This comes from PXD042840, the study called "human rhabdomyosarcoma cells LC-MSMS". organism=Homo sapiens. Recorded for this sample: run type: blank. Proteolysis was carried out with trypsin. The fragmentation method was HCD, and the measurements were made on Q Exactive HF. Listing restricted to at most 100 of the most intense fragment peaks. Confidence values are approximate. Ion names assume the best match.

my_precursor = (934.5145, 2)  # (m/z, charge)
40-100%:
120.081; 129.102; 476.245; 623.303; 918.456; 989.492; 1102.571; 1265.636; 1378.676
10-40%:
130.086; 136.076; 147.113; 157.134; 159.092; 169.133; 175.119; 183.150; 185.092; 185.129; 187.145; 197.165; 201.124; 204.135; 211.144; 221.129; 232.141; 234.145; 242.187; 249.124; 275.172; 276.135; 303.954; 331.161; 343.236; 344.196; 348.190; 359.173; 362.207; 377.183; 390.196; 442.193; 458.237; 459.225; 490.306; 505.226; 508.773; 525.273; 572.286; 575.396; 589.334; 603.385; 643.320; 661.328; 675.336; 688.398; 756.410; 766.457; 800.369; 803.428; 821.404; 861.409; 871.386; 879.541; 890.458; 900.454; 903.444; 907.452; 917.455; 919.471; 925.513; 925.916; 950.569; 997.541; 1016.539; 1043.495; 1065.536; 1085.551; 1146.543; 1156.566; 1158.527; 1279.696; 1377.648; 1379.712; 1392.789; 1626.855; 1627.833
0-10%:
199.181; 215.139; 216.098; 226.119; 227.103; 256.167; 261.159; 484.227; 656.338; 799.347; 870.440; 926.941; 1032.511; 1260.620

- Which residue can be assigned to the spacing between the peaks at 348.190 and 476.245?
  The gap amounts to 128.055; the matching residue is glutamine (Q) at residue mass 128.059.

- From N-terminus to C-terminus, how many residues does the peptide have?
  Number of residues: 16.

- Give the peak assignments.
  147.11 is y1, 234.15 is y2, 348.19 is y3, 476.25 is y4, 589.33 is y5, 688.40 is y6, 803.43 is y7, 918.46 is y8, 989.49 is y9, 1102.57 is y10, 1265.64 is y11, 1626.86 is y14, 242.19 is b2, 343.24 is b3, 490.31 is b4, 603.39 is b5, 766.46 is b6, 879.54 is b7, 950.57 is b8, 1279.70 is b11, 1392.79 is b12, 129.10 is y1-H2O, 130.09 is y1-NH3, 331.16 is y3-NH3, 458.24 is y4-H2O, 459.23 is y4-NH3, 900.45 is y8-H2O, 1085.55 is y10-NH3, 575.40 is a5, 925.51 is precursor-H2O^2+, 157.13 is internal LA-CO, 185.13 is internal LA, 187.15 is internal LT-CO, 215.14 is internal LT, 221.13 is internal TF-CO, 249.12 is internal TF, 261.16 is internal FL, 344.20 is internal LTF-H2O, 362.21 is internal LTF, 525.27 is internal TFLY, 120.08 is imm F, 136.08 is imm Y

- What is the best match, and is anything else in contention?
  KLTFLYLAN(+0.98)DVIQNSK
Conf.: very high, 99%

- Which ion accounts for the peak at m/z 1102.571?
  At m/z 1102.571: y10, corresponding to the last 10 residues (LANDVIQNSK), charge 1+.

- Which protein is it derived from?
  Regulation of nuclear pre-mRNA domain-containing protein 1B (RPRD1B, Q9NQG5), residues 56 to 71 (other genes whose proteins hold it: 1).

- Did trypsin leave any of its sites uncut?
  Total missed: 1 (after K1).